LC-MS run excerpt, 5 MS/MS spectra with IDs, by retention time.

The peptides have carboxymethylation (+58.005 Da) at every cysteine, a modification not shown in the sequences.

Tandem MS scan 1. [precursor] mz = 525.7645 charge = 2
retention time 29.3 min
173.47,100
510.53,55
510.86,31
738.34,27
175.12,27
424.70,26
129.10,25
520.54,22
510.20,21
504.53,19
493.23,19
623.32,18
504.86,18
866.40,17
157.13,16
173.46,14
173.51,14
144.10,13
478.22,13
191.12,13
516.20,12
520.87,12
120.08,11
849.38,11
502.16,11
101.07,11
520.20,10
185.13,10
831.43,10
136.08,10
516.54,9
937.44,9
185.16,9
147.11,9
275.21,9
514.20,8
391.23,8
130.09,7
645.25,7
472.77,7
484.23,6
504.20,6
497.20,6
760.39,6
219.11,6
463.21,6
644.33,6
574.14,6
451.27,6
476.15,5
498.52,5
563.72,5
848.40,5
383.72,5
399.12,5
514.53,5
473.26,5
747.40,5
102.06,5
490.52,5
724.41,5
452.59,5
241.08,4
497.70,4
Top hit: LAQDGDLYR (firm, 99%)
Fragment assignments: y1 (175.12), y3 (451.27), y5 (623.32), y6 (738.34), y7 (866.40), y8 (937.44), b2 (185.13), y7-18 (848.40), y7-17 (849.38), y7-18(2+) (424.70), a2 (157.13), imm(Q) (101.07), imm(Y) (136.08)

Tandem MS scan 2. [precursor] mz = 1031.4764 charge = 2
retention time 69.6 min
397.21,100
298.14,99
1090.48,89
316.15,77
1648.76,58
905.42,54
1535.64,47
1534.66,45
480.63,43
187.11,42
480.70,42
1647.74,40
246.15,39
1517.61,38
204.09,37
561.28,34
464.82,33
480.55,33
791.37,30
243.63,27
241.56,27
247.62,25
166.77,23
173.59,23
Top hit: DVTVLDNTNGQNTEEWAR (good, 90%)
Fragment assignments: y2 (246.15), y4 (561.28), y6 (791.37), y7 (905.42), y9 (1090.48), y13 (1534.66), y14 (1647.74), b3 (316.15), y13-17 (1517.61), b3-18 (298.14), b4-18 (397.21), a2 (187.11)

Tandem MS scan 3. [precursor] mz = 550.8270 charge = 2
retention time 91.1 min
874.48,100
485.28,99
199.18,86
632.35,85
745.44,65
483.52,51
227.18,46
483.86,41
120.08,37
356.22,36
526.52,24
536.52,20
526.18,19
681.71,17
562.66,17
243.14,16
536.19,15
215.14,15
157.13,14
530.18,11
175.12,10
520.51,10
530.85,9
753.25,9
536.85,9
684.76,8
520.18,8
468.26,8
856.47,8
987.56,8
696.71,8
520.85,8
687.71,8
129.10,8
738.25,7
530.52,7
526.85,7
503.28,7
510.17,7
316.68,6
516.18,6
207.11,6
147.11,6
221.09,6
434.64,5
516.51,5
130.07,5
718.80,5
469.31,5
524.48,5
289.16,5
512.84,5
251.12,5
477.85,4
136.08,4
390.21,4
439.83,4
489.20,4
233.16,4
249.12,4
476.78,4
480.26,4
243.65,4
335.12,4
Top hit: LLELFPVNR (firm, 99%)
Fragment assignments: y1 (175.12), y2 (289.16), y4 (485.28), y5 (632.35), y5(2+) (316.68), y6 (745.44), y7 (874.48), y8 (987.56), b2 (227.18), b3 (356.22), b4 (469.31), y4-17 (468.26), y7-18 (856.47), a2 (199.18), LE-28 internal (215.14), LE internal (243.14), ELF internal (390.21), imm(F) (120.08)

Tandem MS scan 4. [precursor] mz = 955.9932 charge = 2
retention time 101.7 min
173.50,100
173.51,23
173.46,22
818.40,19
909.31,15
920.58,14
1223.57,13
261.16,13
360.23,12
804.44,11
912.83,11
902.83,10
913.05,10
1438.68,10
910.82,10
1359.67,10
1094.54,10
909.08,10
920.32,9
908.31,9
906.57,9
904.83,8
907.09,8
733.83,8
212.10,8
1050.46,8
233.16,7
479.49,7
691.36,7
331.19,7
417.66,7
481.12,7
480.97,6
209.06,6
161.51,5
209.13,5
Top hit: FIVLSQEGSLCSISIEK (good, 90%)
Fragment assignments: y10 (1094.54), y11 (1223.57), y13 (1438.68), b2 (261.16), b3 (360.23), a2 (233.16)

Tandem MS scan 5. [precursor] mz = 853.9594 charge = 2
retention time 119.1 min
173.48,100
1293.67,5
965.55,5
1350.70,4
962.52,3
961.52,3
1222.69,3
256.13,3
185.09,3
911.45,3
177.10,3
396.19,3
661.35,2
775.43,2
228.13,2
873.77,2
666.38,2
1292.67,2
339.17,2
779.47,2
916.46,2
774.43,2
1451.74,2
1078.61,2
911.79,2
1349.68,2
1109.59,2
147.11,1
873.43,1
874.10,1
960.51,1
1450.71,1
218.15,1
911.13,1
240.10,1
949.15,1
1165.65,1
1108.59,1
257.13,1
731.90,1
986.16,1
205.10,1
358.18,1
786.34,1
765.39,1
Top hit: LNQEGSIWLSALTFK (good, 90%)
Fragment assignments: y1 (147.11), y6 (666.38), y7 (779.47), y8 (965.55), y9 (1078.61), y10 (1165.65), y11 (1222.69), b2 (228.13), b3-17 (339.17)

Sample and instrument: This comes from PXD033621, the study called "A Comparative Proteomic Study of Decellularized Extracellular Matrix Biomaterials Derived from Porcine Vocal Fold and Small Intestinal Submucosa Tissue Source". The sample comes from Sus scrofa. Conditions of this sample: material: vocal fold; treatment: native (not decellularized). The sample was digested using trypsin. Which instrument? Orbitrap Fusion.